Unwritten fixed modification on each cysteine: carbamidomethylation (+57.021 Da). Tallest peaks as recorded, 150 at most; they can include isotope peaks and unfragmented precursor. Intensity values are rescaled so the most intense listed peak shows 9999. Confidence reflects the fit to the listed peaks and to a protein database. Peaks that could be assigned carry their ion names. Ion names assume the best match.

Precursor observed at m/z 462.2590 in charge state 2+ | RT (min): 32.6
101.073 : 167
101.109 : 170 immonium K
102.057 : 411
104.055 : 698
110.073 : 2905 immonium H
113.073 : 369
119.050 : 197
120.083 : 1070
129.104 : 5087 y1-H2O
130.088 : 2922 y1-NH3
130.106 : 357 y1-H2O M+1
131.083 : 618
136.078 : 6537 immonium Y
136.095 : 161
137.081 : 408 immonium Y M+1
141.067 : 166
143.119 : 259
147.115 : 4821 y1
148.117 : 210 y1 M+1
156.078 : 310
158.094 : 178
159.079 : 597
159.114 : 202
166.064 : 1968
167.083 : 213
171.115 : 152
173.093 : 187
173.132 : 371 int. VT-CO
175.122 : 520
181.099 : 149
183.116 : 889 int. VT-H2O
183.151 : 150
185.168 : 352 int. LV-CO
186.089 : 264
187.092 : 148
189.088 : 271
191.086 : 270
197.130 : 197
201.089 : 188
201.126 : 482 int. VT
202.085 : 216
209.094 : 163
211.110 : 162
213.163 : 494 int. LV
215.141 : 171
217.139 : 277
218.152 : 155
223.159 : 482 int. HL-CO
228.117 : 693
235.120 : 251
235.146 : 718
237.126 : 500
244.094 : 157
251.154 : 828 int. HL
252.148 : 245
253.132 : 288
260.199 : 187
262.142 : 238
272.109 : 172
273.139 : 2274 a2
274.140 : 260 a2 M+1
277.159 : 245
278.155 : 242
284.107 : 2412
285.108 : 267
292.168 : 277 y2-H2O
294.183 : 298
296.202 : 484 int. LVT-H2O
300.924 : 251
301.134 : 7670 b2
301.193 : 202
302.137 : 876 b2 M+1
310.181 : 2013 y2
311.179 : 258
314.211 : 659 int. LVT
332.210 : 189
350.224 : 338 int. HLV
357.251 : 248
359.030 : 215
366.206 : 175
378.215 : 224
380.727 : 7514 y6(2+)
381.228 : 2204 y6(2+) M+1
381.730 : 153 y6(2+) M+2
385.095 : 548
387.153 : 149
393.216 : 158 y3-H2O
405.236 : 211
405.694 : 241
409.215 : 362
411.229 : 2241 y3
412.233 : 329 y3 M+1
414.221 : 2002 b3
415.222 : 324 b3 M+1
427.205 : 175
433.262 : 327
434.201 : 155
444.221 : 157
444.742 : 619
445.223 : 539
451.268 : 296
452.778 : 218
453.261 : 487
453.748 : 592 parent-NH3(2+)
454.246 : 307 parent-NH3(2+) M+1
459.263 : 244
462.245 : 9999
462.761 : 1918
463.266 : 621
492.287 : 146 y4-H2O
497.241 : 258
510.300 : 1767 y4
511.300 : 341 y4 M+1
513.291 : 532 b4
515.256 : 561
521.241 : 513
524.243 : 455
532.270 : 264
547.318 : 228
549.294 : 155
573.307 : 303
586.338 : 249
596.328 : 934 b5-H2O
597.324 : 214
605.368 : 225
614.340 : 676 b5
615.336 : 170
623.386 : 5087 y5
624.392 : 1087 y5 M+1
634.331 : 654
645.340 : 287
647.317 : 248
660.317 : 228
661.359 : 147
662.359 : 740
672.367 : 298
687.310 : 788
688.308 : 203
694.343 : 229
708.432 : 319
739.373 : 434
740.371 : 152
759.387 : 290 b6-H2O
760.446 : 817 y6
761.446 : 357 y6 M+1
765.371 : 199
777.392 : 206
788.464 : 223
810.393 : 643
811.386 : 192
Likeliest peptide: YHLVTYK
How sure: 0.99
Elemental formula: C45H66N10O11; Calculated mass: 922.4913 Da; Mass error: +13.2 ppm; Share of listed intensity explained: 60%; Backbone bonds with an ion: 6 of 6; Taxon: Brochothrix thermosphacta; Residues the ladder does not order: none

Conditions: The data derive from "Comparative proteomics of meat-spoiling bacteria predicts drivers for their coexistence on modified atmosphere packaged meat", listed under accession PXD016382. Experimental condition: material: bacterial cells; medium: meat simulation medium; time: exponential growth phase. The peptides result from digestion with trypsin. Acquisition details: instrument Q Exactive HF-X, fragmentation HCD.